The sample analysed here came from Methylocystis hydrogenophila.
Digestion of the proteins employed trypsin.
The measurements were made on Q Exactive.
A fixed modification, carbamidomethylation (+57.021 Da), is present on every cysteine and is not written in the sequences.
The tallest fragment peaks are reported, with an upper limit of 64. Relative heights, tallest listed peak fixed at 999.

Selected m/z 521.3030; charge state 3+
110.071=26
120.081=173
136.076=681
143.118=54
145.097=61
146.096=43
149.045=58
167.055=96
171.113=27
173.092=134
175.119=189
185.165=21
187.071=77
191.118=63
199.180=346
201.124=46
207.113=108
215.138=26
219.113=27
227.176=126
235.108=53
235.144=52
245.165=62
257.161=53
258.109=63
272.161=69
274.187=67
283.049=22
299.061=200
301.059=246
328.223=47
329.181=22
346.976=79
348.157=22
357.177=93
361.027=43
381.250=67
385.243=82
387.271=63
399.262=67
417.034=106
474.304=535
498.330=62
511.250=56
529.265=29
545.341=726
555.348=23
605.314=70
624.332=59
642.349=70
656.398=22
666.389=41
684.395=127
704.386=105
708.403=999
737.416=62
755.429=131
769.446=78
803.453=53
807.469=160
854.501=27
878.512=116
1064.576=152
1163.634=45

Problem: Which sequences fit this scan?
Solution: IITAVGEAVYASIVR [very strong]

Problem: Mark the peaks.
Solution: {"175.119": "y1 +R", "274.187": "y2 +V", "387.271": "y3 +I", "474.304": "y4 +S", "545.341": "y5 +A", "708.403": "y6 +Y", "807.469": "y7 +V", "878.512": "y8 +A", "1064.576": "y10 +GE", "1163.634": "y11 +V", "227.176": "b2 +II", "328.223": "b3 +T", "399.262": "b4 +A", "498.330": "b5 +V", "555.348": "b6 +G", "684.395": "b7 +E", "755.429": "b8 +A", "854.501": "b9 +V", "257.161": "y2-NH3", "381.250": "b4-H2O", "666.389": "b7-H2O", "737.416": "b8-H2O", "199.180": "a2", "656.398": "a7", "143.118": "int AV-CO", "145.097": "int TA-CO", "171.113": "int AV", "173.092": "int TA", "187.071": "int GE", "201.124": "int SI", "207.113": "int YA-CO", "215.138": "int IT", "235.108": "int YA", "258.109": "int GEA", "272.161": "int TAV", "329.181": "int TAVG", "357.177": "int AVGE", "385.243": "int ITAV", "136.076": "immonium Y"}
Further peaks fit a co-eluting peptide: AFEIGAPAVVEEVTK/3 at m/z 520.61, with b2 219.113, b3 348.157, y5 605.314, y6 704.386, y7 803.453